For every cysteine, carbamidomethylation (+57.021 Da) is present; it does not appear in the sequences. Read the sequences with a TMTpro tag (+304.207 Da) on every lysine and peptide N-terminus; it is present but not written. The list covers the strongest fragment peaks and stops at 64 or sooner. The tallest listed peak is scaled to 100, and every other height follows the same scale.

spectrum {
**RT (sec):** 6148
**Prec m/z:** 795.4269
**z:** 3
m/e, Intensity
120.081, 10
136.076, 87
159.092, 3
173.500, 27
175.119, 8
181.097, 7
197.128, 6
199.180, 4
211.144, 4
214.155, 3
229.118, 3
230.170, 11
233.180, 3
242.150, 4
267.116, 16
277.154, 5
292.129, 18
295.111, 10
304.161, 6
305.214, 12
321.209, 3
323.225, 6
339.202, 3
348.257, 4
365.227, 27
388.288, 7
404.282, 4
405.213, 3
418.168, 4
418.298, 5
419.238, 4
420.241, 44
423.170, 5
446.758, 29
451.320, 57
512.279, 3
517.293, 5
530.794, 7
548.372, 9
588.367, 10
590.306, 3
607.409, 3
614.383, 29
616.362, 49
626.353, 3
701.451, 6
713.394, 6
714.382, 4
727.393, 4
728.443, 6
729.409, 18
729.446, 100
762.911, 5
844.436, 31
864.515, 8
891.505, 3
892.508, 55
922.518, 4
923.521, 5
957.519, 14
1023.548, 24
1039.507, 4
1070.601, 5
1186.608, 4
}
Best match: DPVLYMYQLLDDYK
Estimated probability: 0.99
Could also be: none found
Formula: C99[13C]14H172N18[15N]4O31S; Theoretical neutral mass: 2383.2631 Da; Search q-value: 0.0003; Observed mass: 2383.259 Da
Identified fragments: [(729.446, "b4+"), (136.076, "imm Y"), (451.320, "y1+"), (892.508, "b5+"), (616.362, "b3+"), (420.241, "b1+"), (844.436, "y4+"), (614.383, "y2+"), (1023.548, "b6+"), (292.129, "internal YQ"), (729.409, "y3+"), (267.116, "internal YM-CO"), (957.519, "y5+"), (305.214, "whole tag"), (295.111, "internal YM"), (588.367, "a3+"), (864.515, "a5+"), (197.128, "internal PV"), (701.451, "a4+"), (517.293, "b2+"), (1070.601, "y6+"), (423.170, "internal MYQ"), (277.154, "internal LY"), (1186.608, "b7+"), (242.150, "internal QL"), (214.155, "internal QL-CO"), (229.118, "internal LD"), (405.213, "internal YQL"), (590.306, "y11+++")]

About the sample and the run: The sample was taken from Rattus norvegicus. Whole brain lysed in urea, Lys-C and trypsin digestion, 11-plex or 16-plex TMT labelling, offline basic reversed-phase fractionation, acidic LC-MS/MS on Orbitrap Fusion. Recorded for this sample: material: whole brain. The enzyme used for digestion was trypsin. Fragmentation by HCD; spectra measured on Orbitrap Fusion.